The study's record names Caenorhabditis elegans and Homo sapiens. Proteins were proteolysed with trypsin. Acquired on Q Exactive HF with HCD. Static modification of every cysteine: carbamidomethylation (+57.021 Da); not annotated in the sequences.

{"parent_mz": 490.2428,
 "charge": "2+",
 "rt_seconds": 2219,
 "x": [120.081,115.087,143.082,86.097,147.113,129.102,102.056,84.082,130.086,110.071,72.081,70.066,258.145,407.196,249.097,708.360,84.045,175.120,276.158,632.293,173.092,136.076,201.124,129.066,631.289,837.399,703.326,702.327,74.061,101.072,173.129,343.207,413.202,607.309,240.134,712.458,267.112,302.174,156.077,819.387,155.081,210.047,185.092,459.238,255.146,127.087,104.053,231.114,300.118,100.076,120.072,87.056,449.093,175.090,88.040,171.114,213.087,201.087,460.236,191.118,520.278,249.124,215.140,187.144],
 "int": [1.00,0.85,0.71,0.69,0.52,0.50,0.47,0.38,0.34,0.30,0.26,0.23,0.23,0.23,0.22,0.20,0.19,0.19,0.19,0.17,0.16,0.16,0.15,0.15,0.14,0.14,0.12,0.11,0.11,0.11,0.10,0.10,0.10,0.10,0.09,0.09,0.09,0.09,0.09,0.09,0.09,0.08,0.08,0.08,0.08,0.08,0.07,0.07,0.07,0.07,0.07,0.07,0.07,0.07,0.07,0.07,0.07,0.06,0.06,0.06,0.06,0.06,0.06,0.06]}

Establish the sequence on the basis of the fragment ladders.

Given a precursor m/z of 490.2428 and a charge of 2+, the neutral mass equals 978.471 Da.

In the y series, reading runs from the C-terminus and begins at water plus a proton (19.018):
y1 147.113: +128.095 = K
y2 276.158: +129.045 = E
y3 407.196: +131.038 = M
y4 520.278: +113.082 = L/I
y5 607.309: +87.031 = S
y6 708.360: +101.051 = T
y7 837.399: +129.039 = E
End of the y ladder to MH+: 142.08 = possibly A + A

What the steps support is (142.08 Da)ETSLMEK; they leave the rest open. Each L may be isoleucine.

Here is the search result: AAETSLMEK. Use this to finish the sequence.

Gap 142.08 -> AA (142.074)
Peptide mass: 978.469 Da (calculated).

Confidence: near certain, 99%
Annotation: [(74.06, "immonium T"), (84.05, "immonium E-H2O"), (84.08, "immonium K-NH3"), (86.10, "immonium L/I"), (102.06, "immonium E"), (104.05, "immonium M"), (115.09, "a2"), (129.10, "y1-H2O"), (130.09, "y1-NH3"), (143.08, "b2"), (147.11, "y1"), (258.15, "y2-H2O"), (276.16, "y2"), (302.17, "TSL internal"), (407.20, "y3"), (520.28, "y4"), (607.31, "y5"), (708.36, "y6"), (819.39, "y7-H2O"), (837.40, "y7")]